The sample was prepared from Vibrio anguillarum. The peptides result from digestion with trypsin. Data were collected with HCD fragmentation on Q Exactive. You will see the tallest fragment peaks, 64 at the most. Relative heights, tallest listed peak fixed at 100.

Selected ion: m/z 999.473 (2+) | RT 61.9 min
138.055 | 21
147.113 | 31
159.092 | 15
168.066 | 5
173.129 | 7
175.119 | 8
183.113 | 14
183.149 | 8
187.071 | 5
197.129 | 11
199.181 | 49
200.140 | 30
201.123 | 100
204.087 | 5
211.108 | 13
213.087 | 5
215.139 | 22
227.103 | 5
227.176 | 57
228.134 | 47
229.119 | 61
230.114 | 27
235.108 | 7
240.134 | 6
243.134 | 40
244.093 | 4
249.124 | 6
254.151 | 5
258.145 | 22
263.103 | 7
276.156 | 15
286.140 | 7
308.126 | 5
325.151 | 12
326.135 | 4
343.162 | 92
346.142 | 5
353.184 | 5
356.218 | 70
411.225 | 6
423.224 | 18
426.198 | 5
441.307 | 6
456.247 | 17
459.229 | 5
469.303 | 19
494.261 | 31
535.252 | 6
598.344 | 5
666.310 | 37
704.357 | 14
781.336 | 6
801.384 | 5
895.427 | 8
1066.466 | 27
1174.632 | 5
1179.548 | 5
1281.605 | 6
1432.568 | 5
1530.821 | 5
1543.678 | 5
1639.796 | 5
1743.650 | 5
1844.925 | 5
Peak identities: 147.11 = y1, 276.16 = y2, 423.22 = y3, 494.26 = y4, 666.31 = y6, 781.34 = y7, 1066.47 = y10, 1179.55 = y11, 229.12 = b2, 343.16 = b3, 456.25 = b4, 258.15 = y2-H2O, 211.11 = b2-H2O, 325.15 = b3-H2O, 326.14 = b3-NH3, 801.38 = b7-H2O, 201.12 = a2, 187.07 = internal-DA, 197.13 = internal-TL-H2O, 200.14 = internal-LN-CO, 215.14 = internal-TL, 228.13 = internal-LN, 235.11 = internal-DF-CO, 244.09 = internal-GDA, 249.12 = internal-FT, 263.10 = internal-DF, 286.14 = internal-LGD
Putative IDs: {"DLNLDFTLGDLDGDAFEK": "high"}
PTMs: none
Calculated monoisotopic mass: 1996.9266 Da
Share of listed intensity explained: 57%
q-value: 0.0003
Observed mass: 1996.931 Da
Stretches of unproven order: D1-L2, D5-T7, G9-L11, G13-D14